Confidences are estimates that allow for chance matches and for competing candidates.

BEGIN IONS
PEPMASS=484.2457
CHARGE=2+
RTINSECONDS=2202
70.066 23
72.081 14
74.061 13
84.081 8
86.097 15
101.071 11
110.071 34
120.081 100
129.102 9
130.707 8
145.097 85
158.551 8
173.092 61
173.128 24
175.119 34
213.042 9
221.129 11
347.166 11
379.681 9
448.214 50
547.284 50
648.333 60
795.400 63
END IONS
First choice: TAFTVTGDR (0.99)
Chemical formula: C41H66N12O15; Precursor error: -0.2 ppm; Explained intensity: 76%; Precursor neutral mass: 966.477 Da
Fragment annotation: 72.081: Imm-V, 74.061: a1, 120.081: Imm-F, 145.097: a2, 173.092: b2, 175.119: y1, 347.166: y3, 448.214: y4, 547.284: y5, 648.333: y6, 795.400: y7

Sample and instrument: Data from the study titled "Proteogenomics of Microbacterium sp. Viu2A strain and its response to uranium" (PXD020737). Sample source (organism): Microbacterium sp. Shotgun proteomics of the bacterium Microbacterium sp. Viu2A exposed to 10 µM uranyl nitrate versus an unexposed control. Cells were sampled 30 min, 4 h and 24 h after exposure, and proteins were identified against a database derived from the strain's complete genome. Recorded for this sample: strain: Viu2A. The proteins had been digested by trypsin. Measurements were performed with Q Exactive HF as the instrument.